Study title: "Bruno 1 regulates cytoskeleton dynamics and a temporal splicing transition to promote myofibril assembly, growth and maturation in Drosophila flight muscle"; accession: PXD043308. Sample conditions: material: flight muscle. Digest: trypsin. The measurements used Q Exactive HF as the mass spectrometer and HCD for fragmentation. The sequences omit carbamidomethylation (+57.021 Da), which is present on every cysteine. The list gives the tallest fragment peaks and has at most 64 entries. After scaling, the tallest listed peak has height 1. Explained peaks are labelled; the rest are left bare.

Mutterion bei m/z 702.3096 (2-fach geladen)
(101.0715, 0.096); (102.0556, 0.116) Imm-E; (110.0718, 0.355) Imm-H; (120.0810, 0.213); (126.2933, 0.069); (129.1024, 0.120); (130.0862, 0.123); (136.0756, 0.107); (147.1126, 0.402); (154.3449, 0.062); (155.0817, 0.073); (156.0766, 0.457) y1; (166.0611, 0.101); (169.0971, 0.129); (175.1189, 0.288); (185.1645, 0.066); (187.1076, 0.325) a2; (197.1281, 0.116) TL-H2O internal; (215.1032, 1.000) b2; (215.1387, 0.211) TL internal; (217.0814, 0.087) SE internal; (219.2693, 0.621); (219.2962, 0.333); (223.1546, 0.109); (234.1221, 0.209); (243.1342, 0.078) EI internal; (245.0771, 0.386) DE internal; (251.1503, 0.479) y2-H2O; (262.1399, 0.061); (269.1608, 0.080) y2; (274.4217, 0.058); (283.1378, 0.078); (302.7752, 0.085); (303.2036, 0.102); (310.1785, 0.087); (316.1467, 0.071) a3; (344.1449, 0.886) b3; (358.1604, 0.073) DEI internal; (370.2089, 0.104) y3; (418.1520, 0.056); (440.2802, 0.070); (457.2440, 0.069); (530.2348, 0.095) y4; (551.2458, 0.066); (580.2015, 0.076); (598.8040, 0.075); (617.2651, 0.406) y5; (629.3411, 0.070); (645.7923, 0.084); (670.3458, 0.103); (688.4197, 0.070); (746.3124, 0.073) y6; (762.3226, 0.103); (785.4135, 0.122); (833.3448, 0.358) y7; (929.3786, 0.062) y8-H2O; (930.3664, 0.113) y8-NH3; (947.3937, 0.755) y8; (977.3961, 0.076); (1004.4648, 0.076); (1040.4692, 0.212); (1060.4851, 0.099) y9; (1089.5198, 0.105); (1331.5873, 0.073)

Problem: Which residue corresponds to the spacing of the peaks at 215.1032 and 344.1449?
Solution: The gap is 129.0417, which matches glutamate (E), residue mass 129.0426.

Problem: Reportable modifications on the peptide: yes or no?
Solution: No modifications to list.

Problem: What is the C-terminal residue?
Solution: H, histidine.

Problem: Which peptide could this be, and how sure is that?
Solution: {"VDEINSESCTLH": "very strong, 99%"}

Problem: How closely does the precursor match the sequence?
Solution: Computed m/z 702.3090, giving +0.8 ppm error.

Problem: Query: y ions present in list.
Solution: y1, y2, y3, y4, y5, y6, y7, y8 and y9.

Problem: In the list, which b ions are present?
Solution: b2 and b3.